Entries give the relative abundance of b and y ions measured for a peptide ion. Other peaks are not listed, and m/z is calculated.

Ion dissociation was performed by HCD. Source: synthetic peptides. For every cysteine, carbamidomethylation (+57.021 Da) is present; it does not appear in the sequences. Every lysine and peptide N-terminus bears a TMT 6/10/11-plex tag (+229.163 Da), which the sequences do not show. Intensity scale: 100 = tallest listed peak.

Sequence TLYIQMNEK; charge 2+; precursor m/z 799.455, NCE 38
331.218:72 = b1
376.276:71 = y1
444.302:75 = b2
505.318:20 = y2
607.365:100 = b3
619.361:35 = y3
720.449:42 = b4
750.402:41 = y4
848.508:38 = b5
878.460:40 = y5
979.548:12 = b6
991.544:26 = y6
1093.591:9 = b7
1154.608:22 = y7
1267.692:11 = y8

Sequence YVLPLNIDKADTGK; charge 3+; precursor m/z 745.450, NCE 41
325.190:17 = y4 2+
376.276:12 = y1
393.234:93 = b1
433.297:14 = y2
492.302:100 = b2
534.345:46 = y3
539.337:36 = y6 2+
596.851:5 = y7 2+
605.386:65 = b3
649.372:14 = y4
653.393:4 = y8 2+
710.414:8 = y9 2+
720.409:20 = y5
757.971:2 = b9 2+
766.956:3 = y10 2+
793.490:2 = b10 2+
815.482:31 = y11 2+
851.003:6 = b11 2+
872.024:7 = y12 2+
921.559:9 = y13 2+
929.566:7 = b6
1042.650:2 = b7
1077.667:7 = y6
1157.677:6 = b8
1192.694:5 = y7
1305.778:1 = y8
1419.821:2 = y9
1629.958:4 = y11

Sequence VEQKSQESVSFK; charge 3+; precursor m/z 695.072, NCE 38
329.239:49 = b1
376.276:65 = y1
458.281:49 = b2
472.302:26 = b4 2+
515.818:25 = b5 2+
523.344:40 = y2
579.848:51 = b6 2+
586.340:21 = b3
610.376:100 = y3
644.369:77 = b7 2+
687.885:91 = b8 2+
709.445:30 = y4
737.419:42 = b9 2+
749.438:18 = y9 2+
780.935:32 = b10 2+
796.477:54 = y5
813.467:30 = y10 2+
854.470:12 = b11 2+
877.988:40 = y11 2+
925.519:25 = y6
943.598:5 = b4
1053.578:9 = y7
1140.610:18 = y8
1287.731:4 = b7

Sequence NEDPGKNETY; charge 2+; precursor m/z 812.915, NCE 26
344.213:2 = b1
473.256:7 = b2
550.311:4 = b6 2+
588.283:90 = b3
607.333:2 = b7 2+
671.854:13 = b8 2+
722.378:12 = b9 2+
1037.547:100 = y7
1152.573:6 = y8
1281.616:1 = y9

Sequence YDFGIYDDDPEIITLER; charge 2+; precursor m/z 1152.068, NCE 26
175.119:9 = y1
393.234:10 = b1
508.260:30 = b2
518.293:3 = y4
631.377:3 = y5
655.329:3 = b3
744.461:4 = y6
825.434:11 = b5
970.557:100 = y8
988.498:8 = b6
1085.584:20 = y9
1103.525:16 = b7
1200.611:15 = y10
1218.552:21 = b8
1333.579:77 = b9
1478.701:11 = y12
1648.807:3 = y14
1795.875:9 = y15

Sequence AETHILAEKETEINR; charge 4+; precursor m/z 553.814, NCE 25
175.119:2 = y1
334.682:61 = b4 2+
391.224:46 = b5 2+
402.246:3 = y3
430.250:14 = b2
447.766:17 = b6 2+
483.285:6 = b7 2+
484.626:6 = b9 3+
515.633:6 = y11 3+
527.640:4 = b10 3+
531.298:11 = b3
547.806:2 = b8 2+
559.822:6 = y7 2+
561.322:4 = b11 3+
595.002:17 = y13 3+
604.337:3 = b12 3+
624.343:14 = y8 2+
632.336:3 = y5
642.031:1 = b13 3+
659.862:57 = y9 2+
668.357:27 = b4
680.046:1 = b14 3+
716.404:100 = y10 2+
761.379:3 = y6
772.946:34 = y11 2+

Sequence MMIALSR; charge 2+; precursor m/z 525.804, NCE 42
175.119:100 = y1
262.151:14 = y2
361.211:55 = b1
375.235:8 = y3
446.272:16 = y4
492.251:84 = b2
559.356:13 = y5
605.335:75 = b3
676.372:79 = b4
690.397:20 = y6
789.456:11 = b5

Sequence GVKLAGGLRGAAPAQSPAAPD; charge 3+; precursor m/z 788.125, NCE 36
231.098:100 = y2
287.192:2 = b1
302.135:12 = y3
372.263:1 = b3 2+
386.260:3 = b2
428.805:2 = b4 2+
464.323:2 = b5 2+
470.225:3 = y5
655.937:3 = b9 2+
719.967:3 = b11 2+
743.518:3 = b3
755.485:10 = b12 2+
804.011:3 = b13 2+
839.530:15 = b14 2+
856.602:2 = b4
903.559:23 = b15 2+
927.639:1 = b5
947.075:20 = b16 2+
995.602:3 = b17 2+
1031.120:13 = b18 2+
1066.639:4 = b19 2+

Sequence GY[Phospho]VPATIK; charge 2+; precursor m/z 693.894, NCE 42
287.192:44 = b1
376.276:95 = y1
489.360:29 = y2
530.221:100 = b2
590.407:34 = y3
629.290:58 = b3
661.445:9 = y4
726.343:4 = b4
758.497:64 = y5
797.380:14 = b5
857.566:5 = y6
898.427:3 = b6
1011.511:2 = b7

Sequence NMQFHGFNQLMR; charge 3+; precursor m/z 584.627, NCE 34
175.119:25 = y1
306.159:7 = y2
344.213:19 = b1
419.243:7 = y3
444.223:31 = b5 2+
472.734:35 = b6 2+
475.254:26 = b2
501.751:35 = y8 2+
546.268:8 = b7 2+
547.302:9 = y4
603.312:100 = b3
661.345:22 = y5
667.319:19 = b9 2+
723.861:5 = b10 2+
750.381:68 = b4
789.381:2 = b11 2+
808.413:22 = y6
865.435:100 = y7
887.440:2 = b5
1002.494:18 = y8
1149.562:3 = y9